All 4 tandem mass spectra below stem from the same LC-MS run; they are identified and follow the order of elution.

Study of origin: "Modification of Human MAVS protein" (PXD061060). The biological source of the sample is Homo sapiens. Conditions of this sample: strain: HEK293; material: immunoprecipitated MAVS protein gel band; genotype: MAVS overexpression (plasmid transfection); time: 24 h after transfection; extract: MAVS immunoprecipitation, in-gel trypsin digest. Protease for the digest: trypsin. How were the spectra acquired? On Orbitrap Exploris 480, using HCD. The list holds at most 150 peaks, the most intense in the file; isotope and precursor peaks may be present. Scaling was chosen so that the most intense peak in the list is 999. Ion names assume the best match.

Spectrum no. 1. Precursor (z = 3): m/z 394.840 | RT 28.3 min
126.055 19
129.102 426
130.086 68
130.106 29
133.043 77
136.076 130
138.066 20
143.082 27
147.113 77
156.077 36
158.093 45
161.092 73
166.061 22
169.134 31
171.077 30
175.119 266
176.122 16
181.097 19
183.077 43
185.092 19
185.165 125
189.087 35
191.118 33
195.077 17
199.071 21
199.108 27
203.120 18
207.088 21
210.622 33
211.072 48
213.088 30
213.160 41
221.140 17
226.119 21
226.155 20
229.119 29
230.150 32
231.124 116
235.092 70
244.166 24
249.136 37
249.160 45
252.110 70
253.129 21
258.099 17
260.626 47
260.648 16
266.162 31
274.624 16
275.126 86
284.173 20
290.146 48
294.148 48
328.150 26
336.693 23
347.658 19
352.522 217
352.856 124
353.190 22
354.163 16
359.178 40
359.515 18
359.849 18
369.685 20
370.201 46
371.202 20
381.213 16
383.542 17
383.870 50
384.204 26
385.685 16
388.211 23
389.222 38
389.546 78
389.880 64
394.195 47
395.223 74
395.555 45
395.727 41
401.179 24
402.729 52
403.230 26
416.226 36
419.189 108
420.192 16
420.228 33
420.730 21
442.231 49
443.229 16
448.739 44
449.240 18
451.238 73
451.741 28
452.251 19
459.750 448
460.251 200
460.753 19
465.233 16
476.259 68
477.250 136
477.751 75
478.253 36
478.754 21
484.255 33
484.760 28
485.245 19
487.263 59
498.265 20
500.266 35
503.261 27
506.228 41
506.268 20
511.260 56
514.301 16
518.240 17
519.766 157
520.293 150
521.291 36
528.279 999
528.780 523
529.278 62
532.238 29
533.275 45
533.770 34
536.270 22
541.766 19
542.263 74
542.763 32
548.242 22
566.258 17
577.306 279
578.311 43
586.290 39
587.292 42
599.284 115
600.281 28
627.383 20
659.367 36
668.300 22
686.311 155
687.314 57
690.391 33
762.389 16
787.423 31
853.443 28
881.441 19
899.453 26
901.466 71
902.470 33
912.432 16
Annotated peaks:
y1 +K: 147.113
y2 +M(ox): 294.148
y4 +PD: 506.228
b2 +HH: 275.126
b2++: 138.066
b3 +L: 388.211
b4 +C(cam): 548.242
b4++: 274.624
y1-H2O: 129.102
y1-NH3: 130.086
y2-CH4SO: 230.150
y4-CH4SO: 442.231
b3-H2O: 370.201
Imm-C(cam): 133.043
y1-H2O isotope: 130.106
b3-H2O isotope: 371.202
Proposed sequence: HHLC(cam)EPDM(ox)K
Probability correct: 90%
Close rivals: none in contention

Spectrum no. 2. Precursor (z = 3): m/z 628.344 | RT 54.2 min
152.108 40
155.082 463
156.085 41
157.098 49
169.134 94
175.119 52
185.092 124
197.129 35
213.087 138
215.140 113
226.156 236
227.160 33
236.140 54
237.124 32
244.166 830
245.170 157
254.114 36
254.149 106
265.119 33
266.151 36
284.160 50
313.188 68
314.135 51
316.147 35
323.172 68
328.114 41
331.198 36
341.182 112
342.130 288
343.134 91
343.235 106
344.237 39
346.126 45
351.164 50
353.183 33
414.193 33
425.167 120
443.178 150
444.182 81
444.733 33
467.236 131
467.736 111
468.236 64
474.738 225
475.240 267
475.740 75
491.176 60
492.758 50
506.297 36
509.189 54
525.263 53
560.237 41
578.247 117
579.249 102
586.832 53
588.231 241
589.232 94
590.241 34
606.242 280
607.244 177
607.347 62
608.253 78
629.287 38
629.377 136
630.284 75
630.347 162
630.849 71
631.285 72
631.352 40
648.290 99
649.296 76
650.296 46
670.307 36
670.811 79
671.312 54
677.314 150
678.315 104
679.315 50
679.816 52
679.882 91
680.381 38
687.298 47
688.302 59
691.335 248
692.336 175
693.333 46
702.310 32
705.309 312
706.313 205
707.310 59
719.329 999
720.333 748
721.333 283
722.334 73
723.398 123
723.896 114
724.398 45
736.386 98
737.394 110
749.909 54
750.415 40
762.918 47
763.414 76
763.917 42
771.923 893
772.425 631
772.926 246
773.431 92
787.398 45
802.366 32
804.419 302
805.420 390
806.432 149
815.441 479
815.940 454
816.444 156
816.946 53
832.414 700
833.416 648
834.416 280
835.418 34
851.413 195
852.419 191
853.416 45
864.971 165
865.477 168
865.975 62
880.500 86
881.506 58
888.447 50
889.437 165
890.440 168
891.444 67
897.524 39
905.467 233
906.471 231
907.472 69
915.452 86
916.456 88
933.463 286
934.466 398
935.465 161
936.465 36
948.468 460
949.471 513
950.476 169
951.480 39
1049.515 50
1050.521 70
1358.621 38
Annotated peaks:
y1 +R: 175.119
y8: 897.524
y10++ +FQ: 586.832
y11++ +S: 630.347
y12++ +V: 679.882
y13++ +S: 723.398
y14++ +P: 771.923
y15++ +S: 815.441
y16++ +V: 864.971
b2 +GP: 155.082
b3 +V: 254.149
b4 +S: 341.182
b6 +PS: 525.263
y8-NH3: 880.500
y14-H2O++: 762.918
y14-NH3++: 763.414
b3-H2O: 236.140
b4-H2O: 323.172
a3: 226.156
a4: 313.188
int(PVS-H2O): 266.151
int(PVS): 284.160
b2 isotope: 156.085
a3 isotope: 227.160
y11++ isotope: 630.849
y11++ 2nd isotope: 631.352
y12++ isotope: 680.381
y13++ isotope: 723.896
y13++ 2nd isotope: 724.398
y14-NH3++ isotope: 763.917
y14++ isotope: 772.425
y14++ 2nd isotope: 772.926
y14++ 3rd isotope: 773.431
y15++ isotope: 815.940
y15++ 2nd isotope: 816.444
y15++ 3rd isotope: 816.946
y16++ isotope: 865.477
y16++ 2nd isotope: 865.975
y8-NH3 isotope: 881.506
Proposed sequence: GPVSPSVSFQPLARSTPR
Probability correct: 99%
Close rivals: none in contention

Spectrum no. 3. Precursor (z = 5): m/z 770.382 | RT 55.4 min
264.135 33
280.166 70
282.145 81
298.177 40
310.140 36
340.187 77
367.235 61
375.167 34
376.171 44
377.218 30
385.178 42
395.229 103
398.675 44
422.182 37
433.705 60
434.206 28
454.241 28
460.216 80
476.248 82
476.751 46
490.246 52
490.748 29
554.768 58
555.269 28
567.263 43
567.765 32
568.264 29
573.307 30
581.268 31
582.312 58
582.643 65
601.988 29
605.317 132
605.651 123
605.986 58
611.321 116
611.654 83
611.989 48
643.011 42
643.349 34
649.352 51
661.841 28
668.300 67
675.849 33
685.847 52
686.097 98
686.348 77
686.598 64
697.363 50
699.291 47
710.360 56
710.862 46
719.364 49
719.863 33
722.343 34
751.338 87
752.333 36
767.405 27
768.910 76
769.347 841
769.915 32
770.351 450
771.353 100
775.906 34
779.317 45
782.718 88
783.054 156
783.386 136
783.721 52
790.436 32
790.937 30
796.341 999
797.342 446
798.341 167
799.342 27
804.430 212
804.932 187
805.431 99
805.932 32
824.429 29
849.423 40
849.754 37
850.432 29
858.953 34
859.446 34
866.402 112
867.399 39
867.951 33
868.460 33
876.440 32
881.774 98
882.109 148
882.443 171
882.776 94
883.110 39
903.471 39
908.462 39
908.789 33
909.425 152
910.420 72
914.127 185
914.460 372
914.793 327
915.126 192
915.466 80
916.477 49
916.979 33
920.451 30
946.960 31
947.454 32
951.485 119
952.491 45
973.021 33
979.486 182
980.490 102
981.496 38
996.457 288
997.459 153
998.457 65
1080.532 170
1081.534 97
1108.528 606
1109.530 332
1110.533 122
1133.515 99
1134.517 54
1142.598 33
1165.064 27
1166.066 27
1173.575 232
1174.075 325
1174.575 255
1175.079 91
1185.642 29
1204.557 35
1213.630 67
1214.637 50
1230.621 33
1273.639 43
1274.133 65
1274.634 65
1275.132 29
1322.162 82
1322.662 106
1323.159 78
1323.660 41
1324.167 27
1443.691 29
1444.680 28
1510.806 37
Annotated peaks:
y3 +SC(cam)R: 422.182
y5 +YN: 699.291
y6 +P: 796.341
y6++: 398.675
y7 +I: 909.425
y8 +S: 996.457
y9 +H: 1133.515
y9++: 567.263
y10 +A: 1204.557
y13 +PAA: 1443.691
y13++: 722.343
y18++: 946.960
y22++: 1173.575
y22+++: 782.718
y24++ +SL: 1273.639
y24+++: 849.423
y25++ +P: 1322.162
y25+++: 881.774
y26+++ +P: 914.127
b4: 460.216
b7++ +PPD: 385.178
b8 +P: 866.402
b8++: 433.705
b9 +L: 979.486
b9++: 490.246
b10 +E: 1108.528
b10++: 554.768
b28+++: 951.485
y6-NH3: 779.317
y20-H2O++: 1080.532
y22-NH3++: 1165.064
b7-H2O: 751.338
b7-H2O++: 376.171
int(PPS-H2O): 264.135
int(PSL-H2O): 280.166
int(PPS): 282.145
int(PSL): 298.177
int(PPD): 310.140
int(PLE): 340.187
int(PYN): 375.167
int(PPSL): 395.229
int(PAER): 454.241
b8++ isotope: 434.206
b9++ isotope: 490.748
b10++ isotope: 555.269
y9++ isotope: 567.765
y9++ 2nd isotope: 568.264
y22+++ isotope: 783.054
y22+++ 2nd isotope: 783.386
y22+++ 3rd isotope: 783.721
y6 isotope: 797.342
y6 2nd isotope: 798.341
y6 3rd isotope: 799.342
y24+++ isotope: 849.754
b8 isotope: 867.399
y25+++ isotope: 882.109
y25+++ 2nd isotope: 882.443
y25+++ 3rd isotope: 882.776
y26+++ isotope: 914.460
y26+++ 2nd isotope: 914.793
y26+++ 3rd isotope: 915.126
y18++ isotope: 947.454
b9 isotope: 980.490
b9 2nd isotope: 981.496
y8 isotope: 997.459
y8 2nd isotope: 998.457
b10 isotope: 1109.530
b10 2nd isotope: 1110.533
y9 isotope: 1134.517
y22++ isotope: 1174.075
y22++ 2nd isotope: 1174.575
y22++ 3rd isotope: 1175.079
y24++ isotope: 1274.133
y24++ 2nd isotope: 1274.634
y24++ 3rd isotope: 1275.132
y25++ isotope: 1322.662
y25++ 2nd isotope: 1323.159
y25++ 3rd isotope: 1323.660
Proposed sequence: TSDRPPDPLEPPSLPAERPGPPTPAAAHSIPYNSC(cam)R
Probability correct: 99%
Close rivals: none in contention

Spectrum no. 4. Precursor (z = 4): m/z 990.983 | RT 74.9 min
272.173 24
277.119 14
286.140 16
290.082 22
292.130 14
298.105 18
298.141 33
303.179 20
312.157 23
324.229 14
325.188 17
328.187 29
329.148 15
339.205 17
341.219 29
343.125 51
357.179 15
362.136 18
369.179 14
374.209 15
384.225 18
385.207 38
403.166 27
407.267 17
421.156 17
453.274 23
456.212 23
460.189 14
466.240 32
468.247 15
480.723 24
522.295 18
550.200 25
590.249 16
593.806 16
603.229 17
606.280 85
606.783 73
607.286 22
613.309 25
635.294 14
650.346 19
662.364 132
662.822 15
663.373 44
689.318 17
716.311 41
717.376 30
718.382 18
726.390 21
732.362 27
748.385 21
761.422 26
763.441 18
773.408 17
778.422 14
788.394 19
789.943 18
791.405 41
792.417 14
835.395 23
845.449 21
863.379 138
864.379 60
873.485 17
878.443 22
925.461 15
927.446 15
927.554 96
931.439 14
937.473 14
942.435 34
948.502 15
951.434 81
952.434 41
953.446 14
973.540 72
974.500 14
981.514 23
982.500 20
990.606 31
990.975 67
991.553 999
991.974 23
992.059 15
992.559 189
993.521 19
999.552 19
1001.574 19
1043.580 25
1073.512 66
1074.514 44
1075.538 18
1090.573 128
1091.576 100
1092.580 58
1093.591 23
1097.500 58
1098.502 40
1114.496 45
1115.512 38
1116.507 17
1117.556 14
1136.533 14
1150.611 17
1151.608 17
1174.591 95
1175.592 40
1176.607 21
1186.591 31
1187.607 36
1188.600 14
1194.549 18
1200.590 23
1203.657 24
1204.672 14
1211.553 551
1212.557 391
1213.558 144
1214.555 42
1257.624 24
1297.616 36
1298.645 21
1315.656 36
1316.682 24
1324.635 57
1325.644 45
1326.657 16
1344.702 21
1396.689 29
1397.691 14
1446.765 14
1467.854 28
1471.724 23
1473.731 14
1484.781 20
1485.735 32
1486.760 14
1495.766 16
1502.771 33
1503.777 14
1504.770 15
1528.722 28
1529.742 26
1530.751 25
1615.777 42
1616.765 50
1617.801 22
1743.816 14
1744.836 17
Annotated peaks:
y2 +QR: 303.179
y3 +Y: 466.240
y5 +PV: 662.364
y6 +E: 791.405
y7 +C(cam): 951.434
y8 +Y: 1114.496
y9 +P: 1211.553
y9++: 606.280
y10 +L: 1324.635
y10++: 662.822
y11 +F: 1471.724
y12 +G: 1528.722
y13 +S: 1615.777
y14 +Q: 1743.816
b5: 603.229
b6 +L: 716.311
b7 +F: 863.379
b8++ +P: 480.723
b9 +L: 1073.512
b10 +L: 1186.591
b10++: 593.806
b11 +E: 1315.656
b16++: 931.439
y6-H2O: 773.408
y9-NH3: 1194.549
b8-H2O: 942.435
b11-H2O: 1297.616
b15-H2O: 1744.836
int(EC(cam)): 290.082
int(YQ): 292.130
int(PLL): 324.229
int(LPY): 374.209
int(LEC(cam)): 403.166
int(PYC(cam)): 421.156
int(PLLE): 453.274
int(PYC(cam)E): 550.200
int(PLLEC(cam)L): 726.390
y9++ isotope: 606.783
y9++ 2nd isotope: 607.286
y5 isotope: 663.373
b7 isotope: 864.379
y7 isotope: 952.434
y7 2nd isotope: 953.446
b9 isotope: 1074.514
y9 isotope: 1212.557
y9 2nd isotope: 1213.558
y9 3rd isotope: 1214.555
y10 isotope: 1325.644
y10 2nd isotope: 1326.657
Proposed sequence: DEDKDLFPLLEC(cam)LSSVATALQSGFLPYC(cam)EPVYQR
Probability correct: 99%
Close rivals: none in contention